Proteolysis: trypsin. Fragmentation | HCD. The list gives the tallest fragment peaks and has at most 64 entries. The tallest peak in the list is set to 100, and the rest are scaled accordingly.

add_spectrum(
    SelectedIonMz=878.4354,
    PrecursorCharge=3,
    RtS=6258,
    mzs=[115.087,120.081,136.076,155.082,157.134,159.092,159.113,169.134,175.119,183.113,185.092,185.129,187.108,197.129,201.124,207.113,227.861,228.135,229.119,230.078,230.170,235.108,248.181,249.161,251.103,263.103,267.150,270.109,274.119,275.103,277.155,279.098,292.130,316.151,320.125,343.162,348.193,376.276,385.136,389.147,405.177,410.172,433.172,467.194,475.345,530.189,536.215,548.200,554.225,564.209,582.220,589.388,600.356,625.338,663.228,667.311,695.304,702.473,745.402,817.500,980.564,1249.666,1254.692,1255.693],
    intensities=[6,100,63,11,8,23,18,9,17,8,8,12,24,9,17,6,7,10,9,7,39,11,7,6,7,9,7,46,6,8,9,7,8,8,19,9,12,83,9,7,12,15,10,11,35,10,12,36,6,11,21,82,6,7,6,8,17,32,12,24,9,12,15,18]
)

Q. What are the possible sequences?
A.
#1 DGFFDILYALNDPGDYDINVK[+229.1629], 99%

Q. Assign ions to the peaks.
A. 120.081 is imm(F) | 136.076 is imm(Y) | 155.082 is int(PG) | 157.134 is int(AL-28) | 185.129 is int(AL) | 201.124 is int(DI-28) | 207.113 is int(YA-28) | 228.135 is int(LN) | 229.119 is int(DI) | 230.078 is int(ND) | 230.170 is intact tag | 235.108 is int(YA) | 249.161 is int(LY-28) | 251.103 is int(DY-28) | 263.103 is int(FD) | 270.109 is int(DPG) | 277.155 is int(LY) | 279.098 is int(DY) | 292.130 is a3 | 320.125 is b3 | 343.162 is int(LND) | 348.193 is int(LYA) | 376.276 is y1 | 385.136 is int(DPGD) | 410.172 is int(FFD) | 433.172 is int(PGDY) | 467.194 is b4 | 475.345 is y2 | 548.200 is int(PGDYD) | 554.225 is a5 | 564.209 is b5-18 | 582.220 is b5 | 589.388 is y3 | 625.338 is y9^2+ | 667.311 is a6 | 695.304 is b6 | 702.473 is y4 | 817.500 is y5 | 980.564 is y6 | 1249.666 is y9

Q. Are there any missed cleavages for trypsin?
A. The peptide contains none.